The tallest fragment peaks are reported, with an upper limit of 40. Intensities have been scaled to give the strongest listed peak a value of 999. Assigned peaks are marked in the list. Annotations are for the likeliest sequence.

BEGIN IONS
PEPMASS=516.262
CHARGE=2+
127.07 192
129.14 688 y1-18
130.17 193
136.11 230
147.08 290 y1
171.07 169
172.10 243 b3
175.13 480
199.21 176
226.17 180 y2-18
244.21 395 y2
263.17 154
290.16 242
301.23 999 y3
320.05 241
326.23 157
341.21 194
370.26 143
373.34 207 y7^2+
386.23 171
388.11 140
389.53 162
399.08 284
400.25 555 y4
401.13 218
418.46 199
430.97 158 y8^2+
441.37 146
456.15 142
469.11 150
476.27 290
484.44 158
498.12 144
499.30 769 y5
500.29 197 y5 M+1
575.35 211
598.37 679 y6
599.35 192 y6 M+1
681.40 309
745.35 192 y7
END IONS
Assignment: GGGDM(+15.99)VVVGPK
Confidence in the match: 99%
Modifications: oxidation on M5
Monoisotopic mass: 1030.5117 Da
Share of listed intensity explained: 52%
Protein match: Tudor and KH domain-containing protein (Tdrkh, Q80VL1)
Location: 257-267
Taxon: Mus musculus
Order not shown by the fragments: none

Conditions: Origin (species): Mus musculus. Experimental condition: material: spinal cord lysate; extract: SDS-PAGE gel slice, in-gel trypsin digest. What were the spectra measured on? Orbitrap Fusion Lumos. The fragment scans are low resolution (about ±0.5 m/z).